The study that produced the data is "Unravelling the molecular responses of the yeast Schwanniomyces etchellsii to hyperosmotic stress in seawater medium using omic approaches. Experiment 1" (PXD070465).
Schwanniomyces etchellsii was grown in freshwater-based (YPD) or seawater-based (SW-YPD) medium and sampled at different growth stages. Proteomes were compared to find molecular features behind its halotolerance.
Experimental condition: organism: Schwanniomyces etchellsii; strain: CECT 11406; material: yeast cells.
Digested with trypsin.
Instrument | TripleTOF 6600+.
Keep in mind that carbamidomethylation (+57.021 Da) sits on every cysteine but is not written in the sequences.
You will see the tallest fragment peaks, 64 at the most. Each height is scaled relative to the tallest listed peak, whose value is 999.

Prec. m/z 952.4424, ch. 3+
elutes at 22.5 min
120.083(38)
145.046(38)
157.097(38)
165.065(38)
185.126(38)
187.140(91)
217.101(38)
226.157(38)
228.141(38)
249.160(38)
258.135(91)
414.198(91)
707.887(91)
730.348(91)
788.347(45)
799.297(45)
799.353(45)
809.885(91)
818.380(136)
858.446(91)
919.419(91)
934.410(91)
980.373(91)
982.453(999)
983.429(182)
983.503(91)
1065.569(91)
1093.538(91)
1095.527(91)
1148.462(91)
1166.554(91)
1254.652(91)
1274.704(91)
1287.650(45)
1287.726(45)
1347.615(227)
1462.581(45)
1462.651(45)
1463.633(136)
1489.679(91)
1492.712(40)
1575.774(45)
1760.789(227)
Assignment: SVASDRDADTESLDLNAIPSNQSYMR, probability 60%
Measured neutral mass: 2854.305 Da
Assignments:
982.453 → y8
1095.527 → y9
1166.554 → y10
1347.615 → b13
1462.651 → b14
788.347 → b15++
1760.789 → b17
414.198 → int. DLNA